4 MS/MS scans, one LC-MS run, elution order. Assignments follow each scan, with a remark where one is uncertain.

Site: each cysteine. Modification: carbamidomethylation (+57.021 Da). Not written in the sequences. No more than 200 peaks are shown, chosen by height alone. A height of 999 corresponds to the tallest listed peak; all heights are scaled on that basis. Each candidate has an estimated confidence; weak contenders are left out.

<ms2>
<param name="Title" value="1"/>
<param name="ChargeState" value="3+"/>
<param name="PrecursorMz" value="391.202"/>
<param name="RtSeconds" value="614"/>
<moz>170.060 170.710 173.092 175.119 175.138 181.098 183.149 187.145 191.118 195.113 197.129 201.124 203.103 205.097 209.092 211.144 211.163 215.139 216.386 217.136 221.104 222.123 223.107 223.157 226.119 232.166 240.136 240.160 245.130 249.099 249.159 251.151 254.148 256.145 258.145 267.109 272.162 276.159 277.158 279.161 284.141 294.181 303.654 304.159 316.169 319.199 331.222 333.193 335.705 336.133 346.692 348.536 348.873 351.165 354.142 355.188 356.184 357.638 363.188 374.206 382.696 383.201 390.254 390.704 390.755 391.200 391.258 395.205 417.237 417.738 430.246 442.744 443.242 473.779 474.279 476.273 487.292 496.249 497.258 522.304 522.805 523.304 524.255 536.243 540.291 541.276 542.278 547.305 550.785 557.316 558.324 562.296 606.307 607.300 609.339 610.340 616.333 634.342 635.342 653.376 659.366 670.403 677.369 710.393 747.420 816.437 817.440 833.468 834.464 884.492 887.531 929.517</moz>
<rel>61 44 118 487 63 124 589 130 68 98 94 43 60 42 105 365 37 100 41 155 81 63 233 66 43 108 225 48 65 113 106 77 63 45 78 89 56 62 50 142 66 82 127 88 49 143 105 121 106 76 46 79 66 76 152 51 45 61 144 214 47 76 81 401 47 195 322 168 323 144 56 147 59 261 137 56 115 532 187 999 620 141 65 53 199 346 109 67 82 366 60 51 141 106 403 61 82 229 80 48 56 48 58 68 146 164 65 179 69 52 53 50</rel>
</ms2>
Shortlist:
1. ASEHLSALSEK (90%)
Calculated mass: 1170.5881 Da
Bonds covered: 8 of 10
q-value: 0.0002
Residues whose order the peaks leave open: S2-E3, E10-K11
Fragment ions:
- 173.09: y3-H2O++
- 258.15: y2-H2O
- 276.16: y2
- 363.19: y3
- 442.74: y8++
- 443.24: y8++ M+1
- 476.27: y4
- 547.31: y5
- 550.79: y10++
- 616.33: y6-H2O
- 634.34: y6
- 635.34: y6 M+1
- 747.42: y7
- 884.49: y8

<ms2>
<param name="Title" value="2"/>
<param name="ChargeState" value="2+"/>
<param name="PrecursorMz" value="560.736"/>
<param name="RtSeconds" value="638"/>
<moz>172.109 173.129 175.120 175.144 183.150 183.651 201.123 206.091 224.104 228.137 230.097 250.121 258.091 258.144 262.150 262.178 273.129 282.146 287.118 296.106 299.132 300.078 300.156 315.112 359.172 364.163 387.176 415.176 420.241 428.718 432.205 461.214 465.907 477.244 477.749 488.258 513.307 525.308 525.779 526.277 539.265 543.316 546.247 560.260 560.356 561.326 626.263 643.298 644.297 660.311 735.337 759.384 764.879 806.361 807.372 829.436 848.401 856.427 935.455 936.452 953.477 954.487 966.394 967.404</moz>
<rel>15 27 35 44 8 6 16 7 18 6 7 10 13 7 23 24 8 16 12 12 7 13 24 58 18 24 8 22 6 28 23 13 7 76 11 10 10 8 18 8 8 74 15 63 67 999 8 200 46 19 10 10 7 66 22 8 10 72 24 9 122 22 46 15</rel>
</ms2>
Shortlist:
1. GPCYPNPCR (99%)
Calculated mass: 1119.4590 Da
Bonds covered: 6 of 8
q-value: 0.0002
Residues whose order the peaks leave open: G1-P2, P7-C8
Fragment ions:
- 175.12: y1
- 287.12: a3
- 315.11: b3
- 415.18: y3-NH3
- 432.21: y3
- 546.25: y4
- 626.26: y5-NH3
- 643.30: y5
- 644.30: y5 M+1
- 806.36: y6
- 966.39: y7
- 967.40: y7 M+1

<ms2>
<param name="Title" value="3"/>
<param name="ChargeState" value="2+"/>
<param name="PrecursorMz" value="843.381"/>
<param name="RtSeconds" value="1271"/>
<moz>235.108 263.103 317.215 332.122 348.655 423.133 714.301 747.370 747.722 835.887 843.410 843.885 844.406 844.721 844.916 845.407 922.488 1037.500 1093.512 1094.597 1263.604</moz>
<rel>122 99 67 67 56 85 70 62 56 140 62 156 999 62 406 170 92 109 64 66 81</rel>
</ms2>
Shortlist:
1. DFCLNDGHCLHGLK (60%)
2. anything else (40%)
Fragment ions:
- 235.11: a2
- 263.10: b2
- 317.22: y3
- 423.13: b3
- 1263.60: y11

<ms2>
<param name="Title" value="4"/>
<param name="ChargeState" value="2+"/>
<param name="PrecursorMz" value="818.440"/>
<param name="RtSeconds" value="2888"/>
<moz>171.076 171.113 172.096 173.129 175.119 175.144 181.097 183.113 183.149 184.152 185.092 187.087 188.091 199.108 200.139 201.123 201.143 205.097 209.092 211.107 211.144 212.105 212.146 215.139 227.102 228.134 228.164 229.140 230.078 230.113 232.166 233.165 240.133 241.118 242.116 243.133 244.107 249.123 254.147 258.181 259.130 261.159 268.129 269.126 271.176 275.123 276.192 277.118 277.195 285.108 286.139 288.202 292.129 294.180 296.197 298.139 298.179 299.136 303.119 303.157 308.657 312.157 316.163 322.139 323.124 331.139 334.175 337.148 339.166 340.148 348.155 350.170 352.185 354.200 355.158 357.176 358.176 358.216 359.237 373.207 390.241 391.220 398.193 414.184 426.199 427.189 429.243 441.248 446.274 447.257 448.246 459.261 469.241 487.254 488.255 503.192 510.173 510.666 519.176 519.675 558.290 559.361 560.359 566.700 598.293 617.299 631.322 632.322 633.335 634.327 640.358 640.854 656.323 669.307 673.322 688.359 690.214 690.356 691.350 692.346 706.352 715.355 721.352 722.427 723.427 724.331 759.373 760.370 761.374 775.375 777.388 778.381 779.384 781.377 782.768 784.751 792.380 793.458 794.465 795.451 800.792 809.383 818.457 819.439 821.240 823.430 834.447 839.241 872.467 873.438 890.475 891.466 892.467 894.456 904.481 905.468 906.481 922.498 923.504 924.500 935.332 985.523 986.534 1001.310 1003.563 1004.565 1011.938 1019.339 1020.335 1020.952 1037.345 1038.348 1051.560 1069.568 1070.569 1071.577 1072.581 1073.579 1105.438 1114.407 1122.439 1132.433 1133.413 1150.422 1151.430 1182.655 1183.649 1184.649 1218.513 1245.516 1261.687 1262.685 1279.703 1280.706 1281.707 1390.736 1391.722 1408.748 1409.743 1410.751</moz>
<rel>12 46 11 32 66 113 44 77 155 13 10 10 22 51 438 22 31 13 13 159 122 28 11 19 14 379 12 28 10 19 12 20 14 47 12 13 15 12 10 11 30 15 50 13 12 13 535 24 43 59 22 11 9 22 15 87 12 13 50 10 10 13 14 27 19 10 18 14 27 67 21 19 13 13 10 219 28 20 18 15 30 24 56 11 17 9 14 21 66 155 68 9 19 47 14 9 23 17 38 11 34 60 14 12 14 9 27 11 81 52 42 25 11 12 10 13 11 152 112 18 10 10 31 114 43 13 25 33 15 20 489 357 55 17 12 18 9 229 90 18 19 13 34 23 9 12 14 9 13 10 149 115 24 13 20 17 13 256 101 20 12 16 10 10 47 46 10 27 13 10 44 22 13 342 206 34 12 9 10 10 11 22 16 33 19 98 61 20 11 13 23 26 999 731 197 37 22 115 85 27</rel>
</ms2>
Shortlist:
1. NLEPLFEAYISALR (99%)
Calculated mass: 1634.8668 Da
Bonds covered: 12 of 13
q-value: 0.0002
Source protein: Keratin 4 (KRT4, M3Y5M4)
Residues whose order the peaks leave open: N1-L2
Fragment ions:
- 173.13: internal IS-CO
- 175.12: y1
- 183.11: internal IS-H2O
- 183.15: internal PL-CO
- 184.15: internal PL-CO M+1
- 199.11: internal EP-CO
- 200.14: a2
- 201.12: internal IS
- 201.14: a2 M+1
- 209.09: internal EP-H2O
- 211.11: b2-NH3
- 211.14: internal PL
- 212.15: internal PL M+1
- 215.14: internal LE-CO
- 227.10: internal EP
- 228.13: b2
- 229.14: b2 M+1
- 233.17: internal LF-CO
- 243.13: internal LE
- 249.12: internal FE-CO
- 261.16: internal LF
- 271.18: y2-NH3
- 277.12: internal FE
- 288.20: y2
- 339.17: b3-H2O
- 340.15: b3-NH3
- 348.16: internal FEA
- 357.18: b3
- 358.22: internal PLF
- 359.24: y3
- 429.24: y4-NH3
- 446.27: y4
- 487.25: internal EPLF
- 488.26: internal EPLF M+1
- 558.29: internal PLFEA
- 559.36: y5
- 640.36: y11++
- 640.85: y11++ M+1
- 721.35: internal PLFEAY
- 722.43: y6
- 723.43: y6 M+1
- 793.46: y7
- 794.47: y7 M+1
- 904.48: y8-H2O
- 905.47: y8-NH3
- 922.50: y8
- 923.50: y8 M+1
- 924.50: y8 M+2
- 1051.56: y9-H2O
- 1069.57: y9
- 1070.57: y9 M+1
- 1071.58: y9 M+2
- 1072.58: y9 M+3
- 1182.66: y10
- 1183.65: y10 M+1
- 1184.65: y10 M+2
- 1261.69: y11-H2O
- 1262.69: y11-NH3
- 1279.70: y11
- 1280.71: y11 M+1
- 1281.71: y11 M+2
- 1390.74: y12-H2O
- 1391.72: y12-NH3
- 1408.75: y12
- 1409.74: y12 M+1
- 1410.75: y12 M+2

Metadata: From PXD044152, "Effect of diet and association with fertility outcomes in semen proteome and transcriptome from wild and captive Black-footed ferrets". The sample analysed here came from Mustela nigripes. Experimental condition: material: semen (pooled by diet group); method: C18 nanoLC 60 min, Orbitrap Exploris 480, data-dependent acquisition. The peptides come from proteins digested with trypsin.